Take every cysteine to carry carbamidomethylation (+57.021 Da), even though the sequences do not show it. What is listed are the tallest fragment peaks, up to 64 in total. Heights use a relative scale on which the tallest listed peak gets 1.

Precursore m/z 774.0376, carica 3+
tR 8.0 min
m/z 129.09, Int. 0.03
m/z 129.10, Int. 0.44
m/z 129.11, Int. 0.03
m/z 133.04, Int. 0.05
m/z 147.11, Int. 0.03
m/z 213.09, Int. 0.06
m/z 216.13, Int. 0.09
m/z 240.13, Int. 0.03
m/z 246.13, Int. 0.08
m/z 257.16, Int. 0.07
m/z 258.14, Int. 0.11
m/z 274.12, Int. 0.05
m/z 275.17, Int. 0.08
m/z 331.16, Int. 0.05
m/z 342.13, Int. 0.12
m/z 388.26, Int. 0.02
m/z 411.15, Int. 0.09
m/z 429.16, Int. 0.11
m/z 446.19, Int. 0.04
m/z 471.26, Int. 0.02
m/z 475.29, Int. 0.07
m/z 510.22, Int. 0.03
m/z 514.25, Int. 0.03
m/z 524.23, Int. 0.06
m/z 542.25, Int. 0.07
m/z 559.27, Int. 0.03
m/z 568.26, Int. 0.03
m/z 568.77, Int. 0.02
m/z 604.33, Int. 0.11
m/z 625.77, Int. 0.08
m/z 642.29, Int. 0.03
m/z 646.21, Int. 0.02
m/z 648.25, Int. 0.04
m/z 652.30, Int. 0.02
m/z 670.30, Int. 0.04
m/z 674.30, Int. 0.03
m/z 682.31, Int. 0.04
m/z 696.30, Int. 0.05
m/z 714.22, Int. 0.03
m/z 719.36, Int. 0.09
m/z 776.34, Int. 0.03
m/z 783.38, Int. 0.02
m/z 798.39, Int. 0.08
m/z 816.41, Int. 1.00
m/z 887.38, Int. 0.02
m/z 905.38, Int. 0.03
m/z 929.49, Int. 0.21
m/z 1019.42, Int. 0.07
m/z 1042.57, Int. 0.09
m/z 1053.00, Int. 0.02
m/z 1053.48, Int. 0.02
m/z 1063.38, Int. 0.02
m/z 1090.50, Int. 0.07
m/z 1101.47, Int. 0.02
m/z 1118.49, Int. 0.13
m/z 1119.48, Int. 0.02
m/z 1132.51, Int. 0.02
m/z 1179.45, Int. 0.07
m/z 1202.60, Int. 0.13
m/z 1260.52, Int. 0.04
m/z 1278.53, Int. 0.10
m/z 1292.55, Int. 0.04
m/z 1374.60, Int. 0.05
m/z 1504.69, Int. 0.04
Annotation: 129.10 [y1-18] | 133.04 [C(cam) immonium] | 147.11 [y1] | 213.09 [internal-PD] | 216.13 [b2] | 246.13 [internal-CL-28] | 257.16 [y2-18] | 258.14 [y2-17] | 274.12 [internal-CL] | 275.17 [y2] | 331.16 [b3] | 342.13 [internal-PDE] | 388.26 [y3] | 429.16 [b4-17] | 446.19 [b4] | 475.29 [y4] | 510.22 [b9^2+] | 542.25 [internal-PDESI] | 604.33 [y5] | 648.25 [b6] | 670.30 [internal-PDESIQ] | 696.30 [b12^2+] | 719.36 [y6] | 776.34 [b7] | 798.39 [y7-18] | 816.41 [y7] | 887.38 [b8-18] | 905.38 [b8] | 929.49 [y8] | 1019.42 [b9] | 1042.57 [y9] | 1053.00 [y18^2+] | 1090.50 [a10] | 1101.47 [b10-17] | 1118.49 [b10] | 1202.60 [y10] | 1260.52 [b11-18] | 1278.53 [b11] | 1374.60 [b12-17] | 1504.69 [b13]
Assignment: SKDDSDKENVCLLPDESIQK (confidence 0.99)
Mods: only the fixed ones; Molecular formula: C95H158N26O39S; Share of listed intensity explained: 83%; Precursor neutral mass: 2319.091 Da

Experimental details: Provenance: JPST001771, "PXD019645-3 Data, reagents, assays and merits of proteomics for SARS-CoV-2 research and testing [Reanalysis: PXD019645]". Conditions of this sample: material: cells. Digestion: trypsin. Run on Orbitrap Fusion Lumos.